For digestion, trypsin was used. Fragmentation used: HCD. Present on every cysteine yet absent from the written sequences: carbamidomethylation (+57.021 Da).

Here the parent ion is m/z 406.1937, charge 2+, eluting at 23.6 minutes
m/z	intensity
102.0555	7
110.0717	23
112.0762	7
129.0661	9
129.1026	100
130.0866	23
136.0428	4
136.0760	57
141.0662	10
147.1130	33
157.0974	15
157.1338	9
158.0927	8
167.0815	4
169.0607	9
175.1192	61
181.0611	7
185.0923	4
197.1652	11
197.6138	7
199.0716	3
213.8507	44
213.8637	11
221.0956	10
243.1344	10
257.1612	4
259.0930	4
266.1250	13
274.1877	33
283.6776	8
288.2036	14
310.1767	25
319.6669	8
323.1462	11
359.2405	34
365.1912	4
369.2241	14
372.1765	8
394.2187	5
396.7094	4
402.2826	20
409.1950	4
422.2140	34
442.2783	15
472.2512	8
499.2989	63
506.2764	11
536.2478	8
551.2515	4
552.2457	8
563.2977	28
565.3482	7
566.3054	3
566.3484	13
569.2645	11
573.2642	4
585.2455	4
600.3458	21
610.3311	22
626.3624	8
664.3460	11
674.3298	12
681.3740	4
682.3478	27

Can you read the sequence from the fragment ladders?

Precursor at m/z 406.1937 and 2+, hence neutral mass 810.373 Da.

The y series is read from the C-terminus and starts from water plus a proton (19.018):
y1 175.1192: +156.1014 = R
y2 288.2036: +113.0844 = L/I
y3 359.2405: +71.0369 = A
y4 506.2764: +147.0359 = M(+15.99)
y5 563.2977: +57.0213 = G
y6 664.3460: +101.0483 = T
What is left from the last y ion to MH+: 147.03 = M(+15.99)

The sequence assigned to this spectrum is M[Oxidation]TGM[Oxidation]ALR, and its computed mass is 810.373 Da. Telling L from I takes more than these masses.

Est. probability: 99%
Labelled peaks:
m/z 158.0927: y(1)-NH3
m/z 175.1192: y(1)
m/z 185.0923: b(2)-CH4SO
m/z 221.0956: a(2)
m/z 288.2036: y(2)
m/z 359.2405: y(3)
m/z 442.2783: y(4)-CH4SO
m/z 499.2989: y(5)-CH4SO
m/z 506.2764: y(4)
m/z 563.2977: y(5)
m/z 600.3458: y(6)-CH4SO
m/z 664.3460: y(6)